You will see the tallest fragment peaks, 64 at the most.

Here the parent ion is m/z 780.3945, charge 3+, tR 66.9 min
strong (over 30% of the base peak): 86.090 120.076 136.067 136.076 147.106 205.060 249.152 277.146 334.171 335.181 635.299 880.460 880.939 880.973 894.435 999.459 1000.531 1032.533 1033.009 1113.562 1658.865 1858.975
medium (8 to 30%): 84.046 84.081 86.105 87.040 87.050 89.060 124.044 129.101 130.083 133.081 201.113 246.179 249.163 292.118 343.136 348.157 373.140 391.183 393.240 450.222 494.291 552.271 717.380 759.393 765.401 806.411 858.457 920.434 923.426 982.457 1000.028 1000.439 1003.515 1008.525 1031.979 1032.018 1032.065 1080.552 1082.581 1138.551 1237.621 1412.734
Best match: LYGM(+15.99)VTLDQIHEIM(+57.02)QTFVK (prob. 50%) / LYGM(+15.99)VTLDQIH(+57.02)EIMQTFVK (prob. 20%) / none of these (prob. 30%)
Observed mass: 2338.162 Da
Labelled peaks for the leading candidate: 1858.975 is y15 | 1000.531 is y17-64^2 iso1 | 334.171 is b3 | 277.146 is b2 | 880.973 is y14^2 iso1 | 1658.865 is y13 | 1113.562 is y18^2 | 635.299 is b11-18^2 | 136.076 is immonium Y | 880.460 is y14^2 | 129.101 is y1-18 | 1000.028 is y17-64^2 | 494.291 is y4 | 393.240 is y3 | 249.163 is a2 | 765.401 is b13^2 | 84.046 is immonium E-18 | 1412.734 is y11-18 | 348.157 is internal M(+15.99)VT | 84.081 is immonium K-17 | 1003.515 is y16^2 | 130.083 is y1-17 | 246.179 is y2 | 923.426 is b15^2 | 1032.018 is y17^2

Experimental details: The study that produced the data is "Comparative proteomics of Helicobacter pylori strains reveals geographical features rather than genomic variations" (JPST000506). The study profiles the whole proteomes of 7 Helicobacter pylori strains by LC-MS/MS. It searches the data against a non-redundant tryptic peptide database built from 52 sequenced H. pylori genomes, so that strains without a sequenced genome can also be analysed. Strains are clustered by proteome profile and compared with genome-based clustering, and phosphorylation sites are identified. Conditions of this sample: organism: Helicobacter pylori. Proteolytic enzyme: trypsin.